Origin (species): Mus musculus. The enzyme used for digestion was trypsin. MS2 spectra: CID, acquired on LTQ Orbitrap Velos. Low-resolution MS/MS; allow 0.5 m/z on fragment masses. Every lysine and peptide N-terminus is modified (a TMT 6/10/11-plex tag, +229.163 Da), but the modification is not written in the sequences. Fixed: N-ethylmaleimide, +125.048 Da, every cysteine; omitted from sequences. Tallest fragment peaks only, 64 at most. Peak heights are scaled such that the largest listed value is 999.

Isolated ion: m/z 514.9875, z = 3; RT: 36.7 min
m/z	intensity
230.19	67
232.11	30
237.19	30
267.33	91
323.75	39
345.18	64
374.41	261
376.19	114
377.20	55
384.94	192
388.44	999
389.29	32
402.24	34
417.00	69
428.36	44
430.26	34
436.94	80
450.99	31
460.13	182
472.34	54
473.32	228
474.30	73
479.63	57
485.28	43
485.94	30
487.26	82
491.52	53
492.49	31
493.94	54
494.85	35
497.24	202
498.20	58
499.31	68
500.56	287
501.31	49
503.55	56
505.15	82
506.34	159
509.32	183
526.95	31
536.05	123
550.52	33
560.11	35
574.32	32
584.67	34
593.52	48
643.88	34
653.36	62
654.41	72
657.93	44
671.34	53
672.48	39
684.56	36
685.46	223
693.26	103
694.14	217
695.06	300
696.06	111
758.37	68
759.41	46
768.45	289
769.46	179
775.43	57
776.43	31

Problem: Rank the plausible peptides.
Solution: FRLEPPTPK
ID confidence: almost certain

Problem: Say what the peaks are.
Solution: 388.44 -> b4++ | 768.45 -> y5 | 473.32 -> y2 | 384.94 -> y5++ | 509.32 -> prec-H2O+++ | 769.46 -> y5 13C | 536.05 -> b7++ | 376.19 -> y1 | 267.33 -> b2++ | 474.30 -> y2 13C | 775.43 -> b4 | 671.34 -> y4 | 574.32 -> y3 | 776.43 -> b4 13C

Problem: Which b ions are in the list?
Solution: b2, b4 and b7.

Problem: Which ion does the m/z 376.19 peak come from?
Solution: m/z 376.19 is identified as y1, representing the last residue (K), charge 1+.